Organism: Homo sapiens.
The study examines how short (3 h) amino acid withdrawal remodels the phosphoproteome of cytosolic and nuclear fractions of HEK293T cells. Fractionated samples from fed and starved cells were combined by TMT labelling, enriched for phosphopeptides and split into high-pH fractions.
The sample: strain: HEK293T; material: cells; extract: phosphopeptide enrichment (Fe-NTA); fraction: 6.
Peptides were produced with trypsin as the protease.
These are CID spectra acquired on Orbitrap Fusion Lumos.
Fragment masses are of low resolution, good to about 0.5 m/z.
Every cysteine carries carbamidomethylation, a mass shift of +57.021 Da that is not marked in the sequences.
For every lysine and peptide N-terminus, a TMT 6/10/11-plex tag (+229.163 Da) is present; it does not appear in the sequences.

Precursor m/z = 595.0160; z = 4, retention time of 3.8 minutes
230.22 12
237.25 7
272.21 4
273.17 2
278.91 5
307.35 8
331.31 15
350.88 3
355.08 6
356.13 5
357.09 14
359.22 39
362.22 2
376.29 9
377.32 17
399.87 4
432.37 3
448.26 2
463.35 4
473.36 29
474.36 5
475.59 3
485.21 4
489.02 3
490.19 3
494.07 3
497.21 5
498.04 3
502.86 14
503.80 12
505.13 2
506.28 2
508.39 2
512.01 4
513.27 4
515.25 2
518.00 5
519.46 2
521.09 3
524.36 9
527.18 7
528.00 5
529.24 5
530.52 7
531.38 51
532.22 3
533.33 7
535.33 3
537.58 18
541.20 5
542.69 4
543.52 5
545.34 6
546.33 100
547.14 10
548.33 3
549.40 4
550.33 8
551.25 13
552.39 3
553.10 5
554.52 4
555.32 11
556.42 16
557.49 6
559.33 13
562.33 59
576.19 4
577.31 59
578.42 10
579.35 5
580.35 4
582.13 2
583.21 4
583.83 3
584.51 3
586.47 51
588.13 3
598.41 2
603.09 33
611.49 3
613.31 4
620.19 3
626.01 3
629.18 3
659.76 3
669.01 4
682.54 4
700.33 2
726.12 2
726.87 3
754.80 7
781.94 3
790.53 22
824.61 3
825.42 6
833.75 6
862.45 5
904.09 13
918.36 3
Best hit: ENASSNHDHDDGASGT(ph)PK, probability 0.98
PTMs: phosphorylation on T16
Calculated monoisotopic mass: 2376.0385 Da
Precursor mass error: -1.5 ppm
Bond coverage: 3 of 17
Order not shown by the fragments: N2-A13, S14-P17
What each peak is: 376.29 y1, 359.22 b1, 790.53 b13 2+, 331.31 a1, 473.36 y2 or b2, 556.42 y3-H3PO4 or b14 3+, 904.09 b16-H3PO4 2+ or y16-H3PO4 2+